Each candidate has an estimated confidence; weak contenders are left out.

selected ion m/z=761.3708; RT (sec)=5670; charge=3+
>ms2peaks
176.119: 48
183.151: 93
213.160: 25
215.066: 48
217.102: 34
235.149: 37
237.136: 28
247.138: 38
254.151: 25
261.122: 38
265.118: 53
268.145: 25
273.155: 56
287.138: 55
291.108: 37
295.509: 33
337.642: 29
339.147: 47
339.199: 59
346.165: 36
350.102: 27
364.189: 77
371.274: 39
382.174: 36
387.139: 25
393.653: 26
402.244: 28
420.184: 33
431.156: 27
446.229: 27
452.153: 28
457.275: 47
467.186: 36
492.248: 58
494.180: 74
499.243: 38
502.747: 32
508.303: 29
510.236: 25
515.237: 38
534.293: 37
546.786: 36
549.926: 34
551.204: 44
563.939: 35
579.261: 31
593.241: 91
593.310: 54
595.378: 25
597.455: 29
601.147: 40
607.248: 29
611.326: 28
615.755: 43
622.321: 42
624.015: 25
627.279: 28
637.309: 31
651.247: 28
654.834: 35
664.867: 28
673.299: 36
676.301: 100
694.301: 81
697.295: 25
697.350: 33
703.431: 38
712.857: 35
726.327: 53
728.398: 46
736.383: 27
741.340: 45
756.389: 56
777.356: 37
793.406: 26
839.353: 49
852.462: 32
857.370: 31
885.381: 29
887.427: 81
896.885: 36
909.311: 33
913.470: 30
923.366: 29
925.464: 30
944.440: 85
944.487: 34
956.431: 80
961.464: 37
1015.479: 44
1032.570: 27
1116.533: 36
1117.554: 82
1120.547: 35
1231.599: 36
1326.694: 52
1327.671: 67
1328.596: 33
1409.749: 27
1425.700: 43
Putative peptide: DGSYAVTYVPLTAGMYTLTMK - probable, 90%
Elemental formula: C103H160N22O32S2
Precursor mass error: -4.6 ppm
Share of listed intensity explained: 24%
Bond coverage: 10 of 20
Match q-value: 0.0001
Organism: Rattus norvegicus
Order not shown by the fragments: D1-A5, P10-L11, Y16-K21
Fragment annotation: 676.301 b7-H2O+, 593.241 b6+, 944.440 y8+, 694.301 b7+, 887.427 y7+, 956.431 b9+, 494.180 b5+, 756.389 y6+, 1326.694 y12+, 839.353 b8-H2O+, 1015.479 y9+, 261.122 y2-NH3+, 499.243 y9-H2O++, 1116.533 y10+, 654.834 y12-H2O++, 857.370 b8+

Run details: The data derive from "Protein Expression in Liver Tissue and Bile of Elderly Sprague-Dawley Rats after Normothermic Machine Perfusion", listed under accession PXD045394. Origin (species): Rattus norvegicus. Conditions of this sample: strain: Sprague-Dawley; material: liver tissue. Proteins were cut into peptides with trypsin. Acquisition instrument: impact II.